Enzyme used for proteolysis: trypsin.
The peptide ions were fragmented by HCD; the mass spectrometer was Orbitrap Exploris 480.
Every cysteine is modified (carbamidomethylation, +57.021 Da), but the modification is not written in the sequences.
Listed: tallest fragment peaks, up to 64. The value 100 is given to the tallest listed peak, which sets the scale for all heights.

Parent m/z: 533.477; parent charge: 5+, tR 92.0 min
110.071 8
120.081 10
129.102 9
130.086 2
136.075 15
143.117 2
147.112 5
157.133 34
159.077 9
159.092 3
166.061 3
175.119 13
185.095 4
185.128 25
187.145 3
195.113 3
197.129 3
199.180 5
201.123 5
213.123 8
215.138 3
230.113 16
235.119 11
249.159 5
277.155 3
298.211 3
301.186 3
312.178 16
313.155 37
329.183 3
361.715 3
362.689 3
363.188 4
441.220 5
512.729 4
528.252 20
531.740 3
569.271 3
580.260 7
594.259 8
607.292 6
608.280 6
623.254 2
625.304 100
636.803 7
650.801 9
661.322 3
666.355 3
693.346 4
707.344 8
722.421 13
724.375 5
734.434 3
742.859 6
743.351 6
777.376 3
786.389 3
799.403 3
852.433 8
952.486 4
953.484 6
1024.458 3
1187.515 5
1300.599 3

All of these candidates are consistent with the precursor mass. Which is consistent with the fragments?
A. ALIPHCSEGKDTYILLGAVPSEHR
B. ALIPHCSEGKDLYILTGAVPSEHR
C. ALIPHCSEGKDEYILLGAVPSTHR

(B)

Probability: 0.99
Marked peaks: 625.304 -> y5; 313.155 -> y5 2+; 157.133 -> a2; 185.128 -> b2; 528.252 -> y4; 230.113 -> internal TGA; 312.178 -> y2; 136.075 -> Imm-Y; 175.119 -> y1; 235.119 -> internal PH; 159.077 -> internal TG; 110.071 -> Imm-H; 707.344 -> y6-NH3; 852.433 -> y8; 953.484 -> y9; 608.280 -> y5-NH3; 742.859 -> b13 2+; 607.292 -> y5-H2O; 724.375 -> y6; 249.159 -> internal LY-CO; 441.220 -> y3; 187.145 -> internal LT-CO; 215.138 -> internal LT; 277.155 -> internal LY; 298.211 -> b3; 197.129 -> internal VP; 661.322 -> b12 2+; 329.183 -> internal TGAV; 362.689 -> y6 2+; 799.403 -> b14 2+